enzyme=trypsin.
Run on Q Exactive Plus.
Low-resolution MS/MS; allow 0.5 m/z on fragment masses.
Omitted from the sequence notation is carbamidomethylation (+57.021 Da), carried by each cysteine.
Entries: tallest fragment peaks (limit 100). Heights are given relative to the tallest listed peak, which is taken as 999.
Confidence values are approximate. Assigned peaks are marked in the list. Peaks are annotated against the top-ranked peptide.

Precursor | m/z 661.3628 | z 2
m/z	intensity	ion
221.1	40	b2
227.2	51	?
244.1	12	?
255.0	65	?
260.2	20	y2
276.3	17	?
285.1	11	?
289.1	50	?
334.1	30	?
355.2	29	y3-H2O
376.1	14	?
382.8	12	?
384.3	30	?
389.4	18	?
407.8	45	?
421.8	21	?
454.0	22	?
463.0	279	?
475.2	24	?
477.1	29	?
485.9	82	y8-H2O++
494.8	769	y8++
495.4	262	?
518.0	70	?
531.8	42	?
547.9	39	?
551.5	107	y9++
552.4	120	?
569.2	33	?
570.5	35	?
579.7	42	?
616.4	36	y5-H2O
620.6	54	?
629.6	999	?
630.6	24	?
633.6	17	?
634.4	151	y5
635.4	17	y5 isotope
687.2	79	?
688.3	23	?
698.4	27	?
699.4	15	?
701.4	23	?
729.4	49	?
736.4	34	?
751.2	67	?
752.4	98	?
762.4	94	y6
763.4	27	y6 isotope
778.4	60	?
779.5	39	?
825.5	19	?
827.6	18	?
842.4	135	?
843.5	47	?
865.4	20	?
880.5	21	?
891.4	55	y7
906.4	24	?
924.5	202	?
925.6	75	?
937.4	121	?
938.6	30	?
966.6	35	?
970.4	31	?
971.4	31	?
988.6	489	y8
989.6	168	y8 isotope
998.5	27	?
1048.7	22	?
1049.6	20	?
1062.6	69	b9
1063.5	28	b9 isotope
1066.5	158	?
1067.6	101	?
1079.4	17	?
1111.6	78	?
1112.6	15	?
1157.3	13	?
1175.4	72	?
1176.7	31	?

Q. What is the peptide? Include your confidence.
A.
  YGIPEKM(+15.99)NLIK (confidence 99%)

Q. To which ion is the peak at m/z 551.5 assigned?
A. Peak at m/z 551.5, assigned y9++: the last 9 residues (IPEKMNLIK), charge 2+.